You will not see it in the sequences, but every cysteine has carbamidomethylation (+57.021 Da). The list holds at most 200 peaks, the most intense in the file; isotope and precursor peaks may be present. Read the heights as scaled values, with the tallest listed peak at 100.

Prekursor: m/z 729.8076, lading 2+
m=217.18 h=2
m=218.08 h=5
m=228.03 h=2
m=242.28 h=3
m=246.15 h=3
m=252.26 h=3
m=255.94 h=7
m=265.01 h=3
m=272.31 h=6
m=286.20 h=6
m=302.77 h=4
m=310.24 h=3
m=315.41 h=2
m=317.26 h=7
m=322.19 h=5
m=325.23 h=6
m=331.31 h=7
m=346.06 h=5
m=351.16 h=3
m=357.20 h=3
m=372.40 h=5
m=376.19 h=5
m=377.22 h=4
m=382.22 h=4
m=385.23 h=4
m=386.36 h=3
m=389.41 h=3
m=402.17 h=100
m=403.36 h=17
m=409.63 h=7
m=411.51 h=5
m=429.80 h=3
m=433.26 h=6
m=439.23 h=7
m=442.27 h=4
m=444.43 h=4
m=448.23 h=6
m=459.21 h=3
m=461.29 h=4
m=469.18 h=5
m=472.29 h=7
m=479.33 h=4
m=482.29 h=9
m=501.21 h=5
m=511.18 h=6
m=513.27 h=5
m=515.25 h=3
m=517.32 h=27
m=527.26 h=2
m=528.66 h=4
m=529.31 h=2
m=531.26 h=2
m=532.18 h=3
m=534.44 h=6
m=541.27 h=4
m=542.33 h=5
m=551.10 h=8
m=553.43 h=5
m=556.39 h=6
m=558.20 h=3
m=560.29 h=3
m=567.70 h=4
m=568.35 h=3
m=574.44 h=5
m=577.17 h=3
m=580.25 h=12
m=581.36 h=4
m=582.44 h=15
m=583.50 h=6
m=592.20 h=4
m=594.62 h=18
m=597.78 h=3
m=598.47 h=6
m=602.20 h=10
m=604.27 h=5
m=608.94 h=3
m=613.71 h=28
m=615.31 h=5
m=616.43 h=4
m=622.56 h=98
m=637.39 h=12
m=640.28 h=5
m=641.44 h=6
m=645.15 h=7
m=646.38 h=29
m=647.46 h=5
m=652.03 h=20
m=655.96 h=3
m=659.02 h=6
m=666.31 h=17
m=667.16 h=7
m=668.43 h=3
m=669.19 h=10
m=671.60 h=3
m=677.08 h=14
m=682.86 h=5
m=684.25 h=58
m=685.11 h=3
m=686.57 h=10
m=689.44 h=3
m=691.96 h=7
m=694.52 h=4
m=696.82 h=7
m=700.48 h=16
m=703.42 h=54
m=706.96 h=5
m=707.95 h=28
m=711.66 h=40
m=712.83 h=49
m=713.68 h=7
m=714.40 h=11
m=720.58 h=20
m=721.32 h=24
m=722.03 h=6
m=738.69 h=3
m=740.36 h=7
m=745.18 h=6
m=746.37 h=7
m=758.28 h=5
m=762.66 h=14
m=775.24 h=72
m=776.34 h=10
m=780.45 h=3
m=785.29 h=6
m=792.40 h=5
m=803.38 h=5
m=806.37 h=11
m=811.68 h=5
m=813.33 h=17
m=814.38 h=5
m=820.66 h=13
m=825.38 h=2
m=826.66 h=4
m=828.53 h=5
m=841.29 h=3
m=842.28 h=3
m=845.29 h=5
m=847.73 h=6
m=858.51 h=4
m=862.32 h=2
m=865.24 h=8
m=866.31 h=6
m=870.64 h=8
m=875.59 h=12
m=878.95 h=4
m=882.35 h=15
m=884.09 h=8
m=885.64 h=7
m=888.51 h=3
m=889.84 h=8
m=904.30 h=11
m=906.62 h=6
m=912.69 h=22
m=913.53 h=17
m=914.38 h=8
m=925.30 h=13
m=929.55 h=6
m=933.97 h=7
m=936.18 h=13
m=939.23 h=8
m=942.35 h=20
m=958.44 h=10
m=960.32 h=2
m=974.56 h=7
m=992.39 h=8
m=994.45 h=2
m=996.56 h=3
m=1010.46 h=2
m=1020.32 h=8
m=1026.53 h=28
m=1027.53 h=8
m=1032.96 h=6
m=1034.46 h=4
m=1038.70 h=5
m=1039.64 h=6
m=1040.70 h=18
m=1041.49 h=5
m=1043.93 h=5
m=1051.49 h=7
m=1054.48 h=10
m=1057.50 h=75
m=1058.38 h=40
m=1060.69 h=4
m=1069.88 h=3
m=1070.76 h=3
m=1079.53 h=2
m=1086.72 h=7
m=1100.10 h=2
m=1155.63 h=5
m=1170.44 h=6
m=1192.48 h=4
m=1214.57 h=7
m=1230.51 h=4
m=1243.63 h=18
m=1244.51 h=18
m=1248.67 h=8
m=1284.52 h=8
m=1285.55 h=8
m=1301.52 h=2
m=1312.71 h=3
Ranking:
1. SQGCNHEEDAGVR (0.99)
Modifications: only the fixed ones | Chemical formula: C55H87N21O24S | Share of listed intensity explained: 37% | Cleavages seen: 10 of 12
Interpreted peaks: y4 = 402.17 | y11^2 = 622.56 | b9 = 1057.50 | y7 = 775.24 | b6 = 684.25 | b9 13C = 1058.38 | y6 = 646.38 | y9 = 1026.53 | y5 = 517.32 | y8 = 912.69 | b8 = 942.35 | y11 = 1243.63 | y4 13C = 403.36 | b7 = 813.33 | b6-18 = 666.31 | b8-17 = 925.30 | y12^2 = 686.57 | y7 13C = 776.34 | y9 13C = 1027.53 | b12 = 1284.52 | y3 = 331.31 | b6-18 13C = 667.16 | b4 = 433.26 | y6 13C = 647.46 | b7 13C = 814.38 | b6 13C = 685.11

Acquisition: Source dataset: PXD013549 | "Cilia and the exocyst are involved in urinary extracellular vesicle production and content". The sample originates from Canis lupus familiaris. Enzymatic digestion was performed using trypsin. The experiment used LTQ Orbitrap Elite as its mass spectrometer. MS2 resolution: low (0.5 m/z tolerance).